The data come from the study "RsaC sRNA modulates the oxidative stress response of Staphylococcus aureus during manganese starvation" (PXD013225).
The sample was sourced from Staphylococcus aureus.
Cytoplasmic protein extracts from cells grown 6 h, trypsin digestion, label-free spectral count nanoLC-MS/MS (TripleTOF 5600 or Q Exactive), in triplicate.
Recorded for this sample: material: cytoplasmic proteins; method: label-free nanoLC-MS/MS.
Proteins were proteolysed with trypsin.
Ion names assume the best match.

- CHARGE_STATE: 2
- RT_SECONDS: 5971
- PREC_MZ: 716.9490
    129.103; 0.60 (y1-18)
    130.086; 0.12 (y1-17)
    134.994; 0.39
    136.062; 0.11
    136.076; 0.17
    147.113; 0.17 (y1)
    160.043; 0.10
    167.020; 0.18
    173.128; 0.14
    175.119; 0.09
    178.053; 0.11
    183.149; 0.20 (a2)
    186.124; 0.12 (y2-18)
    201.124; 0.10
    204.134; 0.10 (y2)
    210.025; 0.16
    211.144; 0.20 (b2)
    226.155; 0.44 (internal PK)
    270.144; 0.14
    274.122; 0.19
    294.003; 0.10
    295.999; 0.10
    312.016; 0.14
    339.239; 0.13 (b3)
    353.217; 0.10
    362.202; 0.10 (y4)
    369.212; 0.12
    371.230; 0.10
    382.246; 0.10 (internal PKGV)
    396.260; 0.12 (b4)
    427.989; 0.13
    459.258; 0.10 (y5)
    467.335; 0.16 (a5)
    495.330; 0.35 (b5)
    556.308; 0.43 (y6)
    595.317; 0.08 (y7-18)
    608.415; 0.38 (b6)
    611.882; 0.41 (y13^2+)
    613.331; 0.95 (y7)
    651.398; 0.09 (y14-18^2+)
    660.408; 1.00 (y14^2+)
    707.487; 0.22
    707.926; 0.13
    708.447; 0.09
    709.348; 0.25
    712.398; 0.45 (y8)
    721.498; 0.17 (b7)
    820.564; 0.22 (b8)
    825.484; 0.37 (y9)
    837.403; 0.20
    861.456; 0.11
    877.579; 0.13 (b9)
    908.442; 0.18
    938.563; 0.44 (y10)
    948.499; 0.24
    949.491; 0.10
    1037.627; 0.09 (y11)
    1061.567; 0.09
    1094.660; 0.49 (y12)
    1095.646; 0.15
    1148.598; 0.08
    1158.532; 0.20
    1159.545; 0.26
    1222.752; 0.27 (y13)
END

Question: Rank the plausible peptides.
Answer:
#1 IPKGVLLVGPPGTGK (confidence 0.99)